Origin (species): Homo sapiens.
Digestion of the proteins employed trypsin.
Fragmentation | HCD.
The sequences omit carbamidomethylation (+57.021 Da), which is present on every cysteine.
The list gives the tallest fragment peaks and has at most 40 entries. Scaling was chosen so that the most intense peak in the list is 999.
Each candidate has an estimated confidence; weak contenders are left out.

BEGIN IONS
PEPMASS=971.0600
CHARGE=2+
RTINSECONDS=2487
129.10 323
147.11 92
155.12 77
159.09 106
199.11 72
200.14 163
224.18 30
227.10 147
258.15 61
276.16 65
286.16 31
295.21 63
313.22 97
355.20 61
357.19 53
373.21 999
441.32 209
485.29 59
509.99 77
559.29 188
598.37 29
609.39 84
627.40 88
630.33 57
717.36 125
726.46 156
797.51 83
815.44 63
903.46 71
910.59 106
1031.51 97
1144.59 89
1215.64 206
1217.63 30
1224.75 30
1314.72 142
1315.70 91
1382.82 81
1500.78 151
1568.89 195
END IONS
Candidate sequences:
- KLAKWVAIQSVSAWPEK - good
Error: +8.8 ppm | Bonds covered: 13 of 16 | Source protein: Cytosolic non-specific dipeptidase (CNDP2, Q96KP4) | Residues: 21-37 | Order taken from the database: K1-A3, S10-V11
Peak assignments: y1-18 at 129.10, y1 at 147.11, imm(W) at 159.09, int PE-28 at 199.11, int AK at 200.14, b2-18 at 224.18, int PE at 227.10, y2-18 at 258.15, y2 at 276.16, int WV at 286.16, b3-18 at 295.21, b3 at 313.22, y3-18 at 355.20, int WVA at 357.19, y3 at 373.21, b4 at 441.32, int AKWV at 485.29, y4 at 559.29, b5-18 at 609.39, b5 at 627.40, y5 at 630.33, y6 at 717.36, b6 at 726.46, b7 at 797.51, y8 at 903.46, b8 at 910.59, y9 at 1031.51, y10 at 1144.59, y11 at 1215.64, b11 at 1224.75, y12 at 1314.72, b13 at 1382.82, y13 at 1500.78, b14 at 1568.89